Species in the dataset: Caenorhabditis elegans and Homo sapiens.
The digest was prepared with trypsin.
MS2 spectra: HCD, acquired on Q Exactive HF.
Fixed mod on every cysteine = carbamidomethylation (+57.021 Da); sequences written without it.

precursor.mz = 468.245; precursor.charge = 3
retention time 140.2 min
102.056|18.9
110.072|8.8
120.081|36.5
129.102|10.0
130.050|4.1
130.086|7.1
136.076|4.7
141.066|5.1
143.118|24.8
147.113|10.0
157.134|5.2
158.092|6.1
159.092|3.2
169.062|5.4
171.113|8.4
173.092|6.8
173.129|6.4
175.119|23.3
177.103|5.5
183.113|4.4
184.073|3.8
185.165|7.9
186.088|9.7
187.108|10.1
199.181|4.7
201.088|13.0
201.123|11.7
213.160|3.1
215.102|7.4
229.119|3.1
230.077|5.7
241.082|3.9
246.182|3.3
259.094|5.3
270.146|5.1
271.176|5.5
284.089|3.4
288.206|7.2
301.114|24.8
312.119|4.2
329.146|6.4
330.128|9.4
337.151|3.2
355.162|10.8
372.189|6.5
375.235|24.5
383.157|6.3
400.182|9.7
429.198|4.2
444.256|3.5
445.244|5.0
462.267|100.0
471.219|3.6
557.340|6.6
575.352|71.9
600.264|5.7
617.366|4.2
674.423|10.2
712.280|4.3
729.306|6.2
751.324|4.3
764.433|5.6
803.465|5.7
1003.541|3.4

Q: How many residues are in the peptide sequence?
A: Residue count: 13.

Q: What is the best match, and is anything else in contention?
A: ANDVAEEVLSSIR, probability 99%

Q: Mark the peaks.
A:
ion	m/z
y4	462.267
y5	575.352
int(VA-CO)	143.118
b3	301.114
y3	375.235
y1	175.119
Imm-E	102.056
int(AE)	201.088
int(LS)	201.123
y6	674.423
int(DV-CO)	187.108
b2	186.088
b4	400.182
int(AEE)	330.128
int(VA)	171.113
int(VL-CO)	185.165
int(DV)	215.102
y2	288.206
int(AE-CO)	173.092
y5-H2O	557.340
a4	372.189
int(LS-CO)	173.129
int(NDV)	329.146
b4-NH3	383.157
b7	729.306
a2	158.092
int(ND)	230.077
b6	600.264
y7	803.465
y2-NH3	271.176
b2-NH3	169.062
int(EE)	259.094
y4-NH3	445.244
int(LS-H2O)	183.113
b7-NH3	712.280
int(VAEE)	429.198
int(AEE-H2O)	312.119
int(EE-H2O)	241.082
b5	471.219
y4-H2O	444.256
b3-NH3	284.089
y9	1003.541
int(EV)	229.119
int(VL)	213.160

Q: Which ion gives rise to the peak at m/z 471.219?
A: The ion at m/z 471.219 is b5, corresponding to the first 5 residues (ANDVA), charge 1+.

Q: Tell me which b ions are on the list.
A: b2, b3, b4, b5, b6 and b7.

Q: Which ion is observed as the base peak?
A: m/z 462.267 is y4: the last 4 residues (SSIR), charge 1+.